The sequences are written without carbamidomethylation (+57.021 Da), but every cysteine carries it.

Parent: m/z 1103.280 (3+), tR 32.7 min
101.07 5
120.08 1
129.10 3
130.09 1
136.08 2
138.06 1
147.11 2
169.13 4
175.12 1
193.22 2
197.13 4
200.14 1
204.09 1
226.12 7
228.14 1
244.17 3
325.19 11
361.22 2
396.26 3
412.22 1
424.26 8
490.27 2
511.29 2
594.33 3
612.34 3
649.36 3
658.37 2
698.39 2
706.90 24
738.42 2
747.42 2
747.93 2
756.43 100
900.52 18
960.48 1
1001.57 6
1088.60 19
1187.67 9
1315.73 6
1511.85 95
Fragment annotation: {"175.12": "y1", "361.22": "y3", "490.27": "y4", "900.52": "y8", "1001.57": "y9", "1088.60": "y10", "1187.67": "y11", "1315.73": "y12", "658.37": "y12++", "706.90": "y13++", "1511.85": "y14", "756.43": "y14++", "649.36": "y12-H2O++", "698.39": "y13-NH3++", "747.42": "y14-H2O++", "169.13": "int. VP-CO", "197.13": "int. VP", "200.14": "int. QV-CO", "226.12": "int. PQ", "228.14": "int. QV", "325.19": "int. VPQ", "412.22": "int. PQVS", "424.26": "int. VPQV", "101.07": "imm. Q", "120.08": "imm. F", "136.08": "imm. Y", "747.93": "y14-H2O++ 13C"}
ID: (carb)-YKFQNALLVRYTKKVPQVSTPTLVEVSR (90%)
Mods: carbamylation on the N-terminus; Backbone bonds with an ion: 10 of 27; From protein: Albumin (ALB, P02768); Protein's organism: Homo sapiens; Measured neutral mass: 3306.818 Da

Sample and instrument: Taxonomy: Homo sapiens. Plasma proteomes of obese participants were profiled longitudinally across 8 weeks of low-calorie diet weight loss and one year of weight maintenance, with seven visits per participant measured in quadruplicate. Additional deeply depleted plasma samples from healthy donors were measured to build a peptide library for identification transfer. Sample details: material: blood plasma; clinical group: obesity; extract: undepleted plasma digest. Fragmentation type: HCD.